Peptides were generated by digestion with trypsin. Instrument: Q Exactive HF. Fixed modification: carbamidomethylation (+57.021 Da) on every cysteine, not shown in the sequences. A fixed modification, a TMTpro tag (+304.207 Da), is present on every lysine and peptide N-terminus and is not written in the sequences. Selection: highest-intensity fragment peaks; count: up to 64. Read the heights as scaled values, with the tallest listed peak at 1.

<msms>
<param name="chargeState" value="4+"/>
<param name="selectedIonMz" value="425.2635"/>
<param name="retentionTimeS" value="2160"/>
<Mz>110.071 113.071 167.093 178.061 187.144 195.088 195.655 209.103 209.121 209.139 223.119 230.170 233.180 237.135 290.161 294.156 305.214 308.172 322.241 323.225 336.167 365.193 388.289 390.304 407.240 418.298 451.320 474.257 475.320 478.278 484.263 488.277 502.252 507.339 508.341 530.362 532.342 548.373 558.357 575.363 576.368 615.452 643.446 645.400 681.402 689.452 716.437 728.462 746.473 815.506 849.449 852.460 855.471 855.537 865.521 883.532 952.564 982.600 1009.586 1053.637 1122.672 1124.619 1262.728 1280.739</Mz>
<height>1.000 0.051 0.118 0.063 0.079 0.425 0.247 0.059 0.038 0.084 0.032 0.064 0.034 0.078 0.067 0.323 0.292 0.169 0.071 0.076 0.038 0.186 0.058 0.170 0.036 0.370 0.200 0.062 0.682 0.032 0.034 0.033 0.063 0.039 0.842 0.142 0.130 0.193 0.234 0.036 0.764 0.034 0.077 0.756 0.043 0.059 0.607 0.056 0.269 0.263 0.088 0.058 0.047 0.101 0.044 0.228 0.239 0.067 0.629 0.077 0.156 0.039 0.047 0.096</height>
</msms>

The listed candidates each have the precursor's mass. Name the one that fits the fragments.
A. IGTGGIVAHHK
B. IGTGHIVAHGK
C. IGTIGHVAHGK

Answer: C, IGTIGHVAHGK.

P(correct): 99%
Ions assigned: 451.320 -> y1; 508.341 -> y2; 645.400 -> y3; 716.437 -> y4; 815.506 -> y5; 952.564 -> y6; 1009.586 -> y7; 1122.672 -> y8; 1280.739 -> y10; 418.298 -> b1; 475.320 -> b2; 576.368 -> b3; 689.452 -> b4; 746.473 -> b5; 883.532 -> b6; 982.600 -> b7; 1053.637 -> b8; 1262.728 -> y10-H2O; 558.357 -> b3-H2O; 728.462 -> b5-H2O; 865.521 -> b6-H2O; 390.304 -> a1; 548.373 -> a3; 855.537 -> a6; 167.093 -> internal GH-CO; 195.088 -> internal GH; 209.103 -> internal AH; 209.139 -> internal HV-CO; 237.135 -> internal HV; 294.156 -> internal GHV; 308.172 -> internal IGH; 365.193 -> internal GHVA; 407.240 -> internal IGHV; 110.071 -> imm. H; 305.214 -> cleaved tag